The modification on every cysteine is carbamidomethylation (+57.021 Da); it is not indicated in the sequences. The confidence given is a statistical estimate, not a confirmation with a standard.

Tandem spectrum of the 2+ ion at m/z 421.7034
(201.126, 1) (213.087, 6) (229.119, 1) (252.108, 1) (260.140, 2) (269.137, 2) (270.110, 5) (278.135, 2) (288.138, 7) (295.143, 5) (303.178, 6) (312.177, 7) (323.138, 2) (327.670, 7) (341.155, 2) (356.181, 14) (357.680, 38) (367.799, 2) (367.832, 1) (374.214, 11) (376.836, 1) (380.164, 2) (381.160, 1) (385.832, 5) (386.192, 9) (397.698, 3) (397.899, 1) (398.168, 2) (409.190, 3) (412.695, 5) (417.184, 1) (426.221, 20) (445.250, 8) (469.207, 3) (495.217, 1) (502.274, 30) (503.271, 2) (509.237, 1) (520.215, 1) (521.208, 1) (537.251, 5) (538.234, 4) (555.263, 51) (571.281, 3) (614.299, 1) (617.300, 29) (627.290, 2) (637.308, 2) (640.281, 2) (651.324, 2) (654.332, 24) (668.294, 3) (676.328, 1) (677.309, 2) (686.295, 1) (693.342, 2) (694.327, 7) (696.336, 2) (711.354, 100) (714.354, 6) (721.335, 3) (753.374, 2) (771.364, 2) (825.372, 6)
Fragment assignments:
- 201.126: internal VE-CO
- 229.119: internal VE
- 252.108: internal NH
- 260.140: a_3
- 278.135: y_4++
- 288.138: b_3
- 312.177: y_2
- 327.670: y_5++
- 356.181: y_6++
- 409.190: y_3-NH3
- 412.695: prec-H2O++
- 417.184: b_4
- 426.221: y_3
- 537.251: y_4-H2O
- 538.234: y_4-NH3
- 555.263: y_4
- 637.308: y_5-NH3
- 654.332: y_5
- 693.342: y_6-H2O
- 694.327: y_6-NH3
- 711.354: y_6
Candidate: MGVENHR
Est. probability: 99%
Formula: C33H55N13O11S
Mass error: +6.8 ppm
Backbone bonds with an ion: 5 of 6
Residues whose order the peaks leave open: H6-R7

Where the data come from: This sample is of Oncorhynchus mykiss origin. Sample details: material: posterior intestinal mucosa; treatment: mock exposure (sterile tryptic soya broth); time: 3 days post exposure; extract: FASP tryptic digest. The protease here was trypsin. Which instrument? TripleTOF 5600.